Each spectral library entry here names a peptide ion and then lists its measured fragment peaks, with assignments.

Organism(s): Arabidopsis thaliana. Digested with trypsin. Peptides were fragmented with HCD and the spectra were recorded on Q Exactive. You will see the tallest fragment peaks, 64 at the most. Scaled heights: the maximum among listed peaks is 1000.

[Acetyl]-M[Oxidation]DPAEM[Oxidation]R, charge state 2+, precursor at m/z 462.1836
• 120.081 / 96
• 129.102 / 300
• 130.086 / 109
• 134.993 / 76
• 136.076 / 566
• 147.112 / 255
• 148.042 / 54
• 162.058 / 77 (a1)
• 167.056 / 73
• 175.119 / 353 (y1)
• 185.091 / 49
• 188.074 / 142
• 190.053 / 687 (b1)
• 202.081 / 55
• 210.024 / 62
• 213.086 / 71
• 233.095 / 293
• 235.144 / 443
• 241.081 / 78 (b2-CH4SO)
• 244.091 / 50
• 258.148 / 63
• 260.196 / 51
• 261.090 / 173
• 262.151 / 71
• 263.138 / 62
• 270.143 / 51
• 276.155 / 107
• 278.147 / 66 (y5-CH4SO 2+)
• 287.170 / 58
• 290.146 / 153
• 305.079 / 68 (b2)
• 310.146 / 193 (y5 2+)
• 322.150 / 62 (y2)
• 339.680 / 54
• 341.018 / 127
• 359.028 / 1000
• 375.223 / 72
• 380.165 / 61
• 380.229 / 50
• 387.192 / 54
• 398.182 / 63
• 416.249 / 50
• 416.296 / 64
• 429.088 / 429
• 430.182 / 52 (p-CH4SO 2+)
• 451.194 / 49 (y3)
• 452.684 / 51
• 453.181 / 68 (p-H2O 2+)
• 458.236 / 73 (y4-CH4SO)
• 522.233 / 86 (y4)
• 545.333 / 60
• 555.288 / 560 (y5-CH4SO)
• 591.298 / 105
• 619.286 / 481 (y5)
• 642.361 / 62
• 659.384 / 445
• 662.336 / 437
• 670.315 / 236 (y6-CH4SO)
• 671.305 / 63
• 734.313 / 182 (y6)
• 758.460 / 80
• 773.360 / 79
• 777.360 / 49
• 791.377 / 346
Match confidence: near certain

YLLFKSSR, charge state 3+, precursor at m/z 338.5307
• 120.081 / 258 (F immonium)
• 123.117 / 20
• 129.092 / 17
• 129.102 / 265
• 130.065 / 25
• 130.086 / 77
• 136.075 / 1000 (Y immonium)
• 143.093 / 17
• 146.060 / 25
• 147.044 / 55
• 147.112 / 114
• 151.096 / 19
• 158.092 / 29 (y1-NH3)
• 159.091 / 128
• 170.060 / 26
• 175.119 / 106 (y1)
• 187.086 / 23
• 199.180 / 135 (internal LL-CO)
• 200.139 / 61
• 202.107 / 24
• 210.666 / 33
• 227.175 / 51 (internal LL)
• 228.134 / 45
• 230.629 / 26 (y4-NH3 2+)
• 232.120 / 31
• 233.165 / 120 (internal LF-CO)
• 239.142 / 34 (y4 2+)
• 243.147 / 17
• 244.092 / 18
• 249.159 / 170 (a2)
• 254.123 / 18
• 261.161 / 18 (internal LF)
• 262.150 / 40 (y2)
• 273.135 / 19
• 276.170 / 53 (internal FK)
• 277.155 / 44 (b2)
• 286.151 / 78
• 289.133 / 27
• 294.181 / 136
• 299.170 / 17
• 301.130 / 54
• 306.158 / 40
• 312.676 / 152 (y5 2+)
• 315.171 / 19
• 321.142 / 83
• 333.187 / 248
• 345.187 / 66
• 349.183 / 221 (y3)
• 355.172 / 39
• 368.692 / 59
• 369.220 / 117 (y6 2+)
• 373.182 / 179
• 425.760 / 94 (y7 2+)
• 446.270 / 57
• 450.221 / 19
• 471.214 / 19
• 477.278 / 277 (y4)
• 480.260 / 84
• 508.254 / 61
• 536.245 / 53
• 599.316 / 47
• 607.320 / 18 (y5-NH3)
• 624.346 / 309 (y5)
• 737.423 / 40 (y6)
Match confidence: near certain

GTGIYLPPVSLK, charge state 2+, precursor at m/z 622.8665
• 120.081 / 146
• 129.102 / 77 (y1-H2O)
• 130.065 / 19
• 130.086 / 24 (y1-NH3)
• 131.081 / 24 (a2)
• 136.075 / 160 (Y immonium)
• 141.066 / 32 (b2-H2O)
• 143.118 / 161 (internal GI-CO)
• 147.113 / 43 (y1)
• 155.081 / 19
• 159.076 / 45 (b2)
• 159.091 / 47
• 171.113 / 25 (internal GI)
• 175.118 / 39
• 183.112 / 26 (internal SL-H2O)
• 183.149 / 22 (internal LP-CO)
• 198.087 / 154 (b3-H2O)
• 200.139 / 66
• 201.123 / 67 (internal SL)
• 211.144 / 20 (internal LP)
• 216.097 / 47 (b3)
• 222.124 / 21
• 229.118 / 47
• 239.150 / 24
• 244.165 / 37
• 249.159 / 61 (internal IY-CO)
• 277.154 / 45 (internal IY)
• 283.176 / 120
• 294.180 / 47 (internal PPV)
• 301.187 / 238 (a4)
• 311.170 / 24 (b4-H2O)
• 320.705 / 27 (y6 2+)
• 329.182 / 62 (b4)
• 334.176 / 57 (internal GIY)
• 347.228 / 48 (y3)
• 379.161 / 21
• 381.212 / 28 (internal PPVS)
• 397.244 / 22 (internal PVSL)
• 413.180 / 38
• 446.238 / 23
• 447.217 / 21
• 463.750 / 21
• 464.250 / 67 (a5)
• 474.234 / 38 (b5-H2O)
• 492.247 / 28 (b5)
• 494.298 / 57 (internal PPVSL)
• 512.308 / 58
• 518.319 / 19
• 543.357 / 62
• 559.320 / 20
• 577.333 / 47
• 587.319 / 43 (b6-H2O)
• 603.375 / 22
• 640.402 / 1000 (y6)
• 671.373 / 27
• 753.486 / 192 (y7)
• 770.437 / 42
• 776.405 / 46
• 818.961 / 37
• 819.466 / 42
• 905.447 / 70
• 916.549 / 323 (y8)
• 1018.534 / 39
• 1086.655 / 25 (y10)
Match confidence: near certain

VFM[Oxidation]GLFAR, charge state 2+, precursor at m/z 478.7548
• 120.081 / 1000 (F immonium)
• 129.102 / 106
• 136.075 / 79
• 143.081 / 30
• 147.112 / 48
• 158.092 / 27 (y1-NH3)
• 159.091 / 95
• 161.092 / 130
• 175.118 / 153 (y1)
• 185.070 / 25
• 185.165 / 41
• 186.124 / 32
• 189.086 / 62
• 203.118 / 27
• 207.112 / 117
• 214.085 / 215
• 219.148 / 611 (a2)
• 231.112 / 67
• 235.108 / 36
• 246.156 / 54 (y2)
• 247.143 / 197 (b2)
• 249.122 / 90
• 254.151 / 29
• 277.118 / 97
• 292.139 / 32
• 295.110 / 67 (internal FM[Oxidation])
• 300.381 / 35
• 303.142 / 55
• 304.144 / 217
• 318.145 / 36 (internal M[Oxidation]GL)
• 323.687 / 154 (y6-CH4SO 2+)
• 330.181 / 35 (b3-CH4SO)
• 332.139 / 123
• 350.149 / 30
• 355.685 / 97 (y6 2+)
• 393.224 / 189 (y3)
• 394.175 / 36 (b3)
• 397.219 / 132 (y7-CH4SO 2+)
• 406.161 / 49
• 429.219 / 129 (y7 2+)
• 438.248 / 30
• 446.754 / 49 (p-CH4SO 2+)
• 457.218 / 214
• 461.217 / 317
• 461.951 / 27
• 506.307 / 70 (y4)
• 542.250 / 38
• 563.329 / 949 (y5)
• 585.313 / 79
• 594.356 / 27
• 615.333 / 25
• 619.339 / 105
• 629.342 / 36
• 646.365 / 690 (y6-CH4SO)
• 656.349 / 76
• 674.344 / 27
• 710.363 / 610 (y6)
• 743.410 / 36
• 793.431 / 185 (y7-CH4SO)
• 842.422 / 54
• 843.439 / 29
• 857.435 / 101 (y7)
• 967.547 / 29
• 971.469 / 32
Match confidence: near certain

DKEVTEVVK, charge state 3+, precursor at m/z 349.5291
• 120.081 / 100
• 129.065 / 83
• 129.102 / 1000 (y1-H2O)
• 130.049 / 81
• 130.086 / 394 (y1-NH3)
• 131.081 / 90
• 136.075 / 316
• 143.117 / 133
• 147.112 / 803 (y1)
• 149.023 / 81
• 158.092 / 73
• 165.054 / 110
• 169.096 / 91
• 171.149 / 152
• 173.128 / 158 (y3 2+)
• 175.118 / 449
• 182.081 / 141
• 183.112 / 133
• 199.143 / 82
• 201.122 / 163
• 222.625 / 207
• 226.118 / 120 (b2-H2O)
• 229.117 / 124
• 231.097 / 111
• 240.133 / 83
• 244.129 / 126 (b2)
• 244.164 / 146
• 246.181 / 410 (y2)
• 252.134 / 122
• 262.150 / 234
• 270.143 / 77
• 288.203 / 245
• 330.164 / 91 (internal EVT)
• 341.715 / 113
• 342.866 / 123
• 345.249 / 286 (y3)
• 355.158 / 120 (b3-H2O)
• 359.164 / 112
• 370.705 / 192
• 371.199 / 149
• 373.171 / 272 (b3)
• 376.193 / 520
• 377.186 / 125
• 385.205 / 102
• 401.288 / 102
• 416.705 / 120
• 456.207 / 113
• 456.280 / 255 (y4-H2O)
• 472.229 / 154
• 472.286 / 363
• 473.249 / 172
• 474.295 / 273 (y4)
• 486.197 / 92
• 489.276 / 186
• 490.274 / 88
• 521.271 / 157
• 521.713 / 88
• 571.355 / 307
• 590.328 / 126
• 600.751 / 101
• 643.347 / 82
• 644.338 / 70
• 661.362 / 75
• 677.367 / 70
Match confidence: near certain

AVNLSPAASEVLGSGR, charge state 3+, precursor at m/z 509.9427
• 120.081 / 643
• 129.102 / 251
• 130.086 / 84
• 133.060 / 237
• 136.076 / 527
• 143.118 / 389 (a2)
• 147.112 / 160
• 158.091 / 66 (y1-NH3)
• 159.092 / 88
• 169.097 / 65
• 171.112 / 192 (b2)
• 173.128 / 342
• 175.119 / 164 (y1)
• 185.091 / 72
• 199.071 / 98
• 199.180 / 86
• 200.139 / 98
• 201.087 / 65
• 201.123 / 209
• 217.079 / 67
• 219.149 / 210
• 228.134 / 144
• 235.107 / 415
• 240.134 / 90 (internal PAA)
• 244.165 / 176
• 263.102 / 76
• 270.109 / 101
• 285.155 / 174 (b3)
• 292.128 / 256
• 319.173 / 84 (y3)
• 329.188 / 69
• 363.164 / 171
• 376.193 / 1000 (y4)
• 386.214 / 147
• 389.181 / 196
• 389.537 / 94
• 450.245 / 104
• 453.253 / 66
• 456.207 / 82 (internal PAASE)
• 475.265 / 78
• 485.275 / 101 (b5)
• 488.248 / 86
• 489.277 / 675 (y5)
• 493.255 / 161
• 501.253 / 243
• 501.704 / 133
• 501.780 / 75
• 535.276 / 66
• 575.284 / 67
• 588.347 / 283 (y6)
• 641.826 / 70
• 642.319 / 77
• 657.376 / 70
• 669.369 / 77
• 691.349 / 115
• 717.390 / 67 (y7)
• 764.476 / 72
• 774.251 / 155
• 792.262 / 158
• 793.404 / 86
• 804.422 / 195 (y8)
• 805.436 / 73
• 875.459 / 74 (y9)
• 1043.547 / 88 (y11)
Match confidence: near certain